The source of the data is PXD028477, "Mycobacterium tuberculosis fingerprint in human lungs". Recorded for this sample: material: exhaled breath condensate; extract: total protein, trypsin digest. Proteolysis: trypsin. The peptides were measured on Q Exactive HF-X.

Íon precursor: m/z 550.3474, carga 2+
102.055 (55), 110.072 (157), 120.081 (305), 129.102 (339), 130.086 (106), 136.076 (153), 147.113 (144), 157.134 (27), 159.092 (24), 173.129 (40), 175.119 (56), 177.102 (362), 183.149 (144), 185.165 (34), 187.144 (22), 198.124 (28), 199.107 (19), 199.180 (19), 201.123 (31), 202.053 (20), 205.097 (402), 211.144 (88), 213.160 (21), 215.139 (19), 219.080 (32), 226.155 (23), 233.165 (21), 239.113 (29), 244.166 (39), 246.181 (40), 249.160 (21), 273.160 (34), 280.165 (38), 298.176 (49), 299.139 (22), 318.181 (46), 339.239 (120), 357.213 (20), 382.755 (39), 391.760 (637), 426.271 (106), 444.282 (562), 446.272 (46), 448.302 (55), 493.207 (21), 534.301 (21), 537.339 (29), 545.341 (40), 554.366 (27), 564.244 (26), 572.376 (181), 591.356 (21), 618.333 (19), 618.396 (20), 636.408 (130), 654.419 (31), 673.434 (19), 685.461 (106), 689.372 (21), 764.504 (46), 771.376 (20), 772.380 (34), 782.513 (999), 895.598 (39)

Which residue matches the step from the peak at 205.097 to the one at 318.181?
It works out to 113.084, which fits leucine or isoleucine (L/I) (residue mass 113.084).

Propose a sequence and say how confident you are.
GFIPLKPTVK
P(correct): 0.99

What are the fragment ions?
| m/z | ion |
|---|---|
| 782.51 | y7 |
| 391.76 | y7++ |
| 444.28 | y4 |
| 205.10 | b2 |
| 177.10 | a2 |
| 129.10 | y1-H2O |
| 120.08 | Imm-F |
| 572.38 | y5 |
| 183.15 | internal IP-CO |
| 147.11 | y1 |
| 636.41 | internal PLKPTV |
| 339.24 | internal PLK |
| 426.27 | y4-H2O |
| 685.46 | y6 |
| 130.09 | y1-NH3 |
| 211.14 | internal IP |
| 448.30 | y8++ |
| 298.18 | internal PTV |
| 764.50 | y7-H2O |
| 318.18 | b3 |
| 246.18 | y2 |
| 173.13 | internal TV-CO |
| 382.76 | y7-H2O++ |
| 895.60 | y8 |
| 280.17 | internal PTV-H2O |
| 201.12 | internal TV |
| 537.34 | internal PLKPT |
| 554.37 | y5-H2O |
| 226.16 | internal KP |
| 199.11 | internal PT |